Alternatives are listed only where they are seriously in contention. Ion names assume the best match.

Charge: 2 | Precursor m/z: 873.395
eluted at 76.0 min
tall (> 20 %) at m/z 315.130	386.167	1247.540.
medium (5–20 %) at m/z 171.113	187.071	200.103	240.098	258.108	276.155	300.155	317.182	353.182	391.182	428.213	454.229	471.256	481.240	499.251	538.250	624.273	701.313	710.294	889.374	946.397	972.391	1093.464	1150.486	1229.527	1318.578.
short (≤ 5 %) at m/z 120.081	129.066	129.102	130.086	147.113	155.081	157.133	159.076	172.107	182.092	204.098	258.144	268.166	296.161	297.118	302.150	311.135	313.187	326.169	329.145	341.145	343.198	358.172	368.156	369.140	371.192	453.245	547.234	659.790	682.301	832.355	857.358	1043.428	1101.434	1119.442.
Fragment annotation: 147.113 y1, 276.155 y2, 391.182 y3, 538.250 y4, 701.313 y5, 832.355 y6, 889.374 y7, 946.397 y8, 1093.464 y9, 547.234 y9++, 1150.486 y10, 1247.540 y11, 624.273 y11++, 1318.578 y12, 659.790 y12++, 171.113 b2, 300.155 b3, 428.213 b4, 499.251 b5, 129.102 y1-H2O, 130.086 y1-NH3, 258.144 y2-H2O, 1229.527 y11-H2O, 481.240 b5-H2O, 471.256 a5, 155.081 internal PG, 159.076 internal GE-CO, 172.107 internal QA-CO, 187.071 internal GE, 200.103 internal QA, 240.098 internal EQ-H2O, 258.108 internal EQ, 297.118 internal GEQ-H2O, 302.150 internal PGF, 311.135 internal EQA-H2O, 315.130 internal GEQ, 329.145 internal EQA, 386.167 internal GEQA, 120.081 immonium F
Best candidate: IGEQAPGFGGMYFDEK (confidence 99%)
Modified residues: none | Molecular formula: C79H112N18O25S | Bonds covered: 14 of 15 | Neutral mass: 1744.775 Da

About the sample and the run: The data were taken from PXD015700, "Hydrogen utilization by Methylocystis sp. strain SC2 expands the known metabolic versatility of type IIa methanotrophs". The sample was obtained from Methylocystis hydrogenophila. Recorded for this sample: strain: SC2; material: cells. Proteins were subjected to digestion with trypsin. Source instrument: Q Exactive.